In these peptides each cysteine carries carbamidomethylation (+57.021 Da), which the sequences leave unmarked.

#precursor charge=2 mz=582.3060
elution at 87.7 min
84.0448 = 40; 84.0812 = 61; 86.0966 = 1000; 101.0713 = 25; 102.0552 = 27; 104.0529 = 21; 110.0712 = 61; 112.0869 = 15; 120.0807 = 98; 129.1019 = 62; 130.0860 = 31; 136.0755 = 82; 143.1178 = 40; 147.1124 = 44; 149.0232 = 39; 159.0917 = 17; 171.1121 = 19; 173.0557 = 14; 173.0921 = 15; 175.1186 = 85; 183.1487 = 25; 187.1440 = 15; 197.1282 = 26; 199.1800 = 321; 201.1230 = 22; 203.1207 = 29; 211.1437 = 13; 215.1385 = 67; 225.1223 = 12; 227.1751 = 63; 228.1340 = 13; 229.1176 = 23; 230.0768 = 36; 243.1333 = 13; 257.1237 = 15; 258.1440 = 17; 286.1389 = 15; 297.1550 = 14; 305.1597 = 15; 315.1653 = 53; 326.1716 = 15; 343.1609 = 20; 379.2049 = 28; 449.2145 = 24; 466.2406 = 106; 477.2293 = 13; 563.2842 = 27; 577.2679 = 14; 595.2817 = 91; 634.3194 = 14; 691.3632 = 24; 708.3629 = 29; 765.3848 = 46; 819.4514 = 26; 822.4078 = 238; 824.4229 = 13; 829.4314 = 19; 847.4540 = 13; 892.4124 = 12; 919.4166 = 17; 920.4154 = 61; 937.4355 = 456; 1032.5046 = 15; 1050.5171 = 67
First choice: ILN[Deamidated]GGIESGFR (99%)
Mods: deamidation on N3
Calculated monoisotopic mass: 1162.5982 Da
Error: -0.7 ppm
Bond coverage: 9 of 10
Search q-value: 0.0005
Protein's organism: Schistosoma mansoni
Residues the ladder does not order: G9-F10
Explained peaks:
84.0448 = 40 = Imm-E-H2O; 84.0812 = 61 = n/a; 86.0966 = 1000 = Imm-L/I; 101.0713 = 25 = n/a; 102.0552 = 27 = Imm-E; 104.0529 = 21 = n/a; 110.0712 = 61 = n/a; 112.0869 = 15 = Imm-R-NH3; 120.0807 = 98 = Imm-F; 129.1019 = 62 = n/a; 130.0860 = 31 = n/a; 136.0755 = 82 = n/a; 143.1178 = 40 = int GI-CO; 147.1124 = 44 = n/a; 149.0232 = 39 = n/a; 159.0917 = 17 = n/a; 171.1121 = 19 = int GI; 173.0557 = 14 = int N[Deamidated]G; 173.0921 = 15 = n/a; 175.1186 = 85 = y1; 183.1487 = 25 = n/a; 187.1440 = 15 = n/a; 197.1282 = 26 = n/a; 199.1800 = 321 = a2; 201.1230 = 22 = int LN[Deamidated]-CO; 203.1207 = 29 = n/a; 211.1437 = 13 = n/a; 215.1385 = 67 = int IE-CO; 225.1223 = 12 = int IE-H2O; 227.1751 = 63 = b2; 228.1340 = 13 = int GGI; 229.1176 = 23 = int LN[Deamidated]; 230.0768 = 36 = int N[Deamidated]GG; 243.1333 = 13 = int IE; 257.1237 = 15 = n/a; 258.1440 = 17 = n/a; 286.1389 = 15 = int LN[Deamidated]G; 297.1550 = 14 = n/a; 305.1597 = 15 = y2-NH3; 315.1653 = 53 = n/a; 326.1716 = 15 = n/a; 343.1609 = 20 = int LN[Deamidated]GG; 379.2049 = 28 = y3; 449.2145 = 24 = y4-NH3; 466.2406 = 106 = y4; 477.2293 = 13 = n/a; 563.2842 = 27 = n/a; 577.2679 = 14 = y5-H2O; 595.2817 = 91 = y5; 634.3194 = 14 = n/a; 691.3632 = 24 = n/a; 708.3629 = 29 = y6; 765.3848 = 46 = y7; 819.4514 = 26 = n/a; 822.4078 = 238 = y8; 824.4229 = 13 = n/a; 829.4314 = 19 = n/a; 847.4540 = 13 = n/a; 892.4124 = 12 = n/a; 919.4166 = 17 = y9-H2O; 920.4154 = 61 = y9-NH3; 937.4355 = 456 = y9; 1032.5046 = 15 = y10-H2O; 1050.5171 = 67 = y10

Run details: Biological source: Schistosoma mansoni. Enzyme used for proteolysis: trypsin.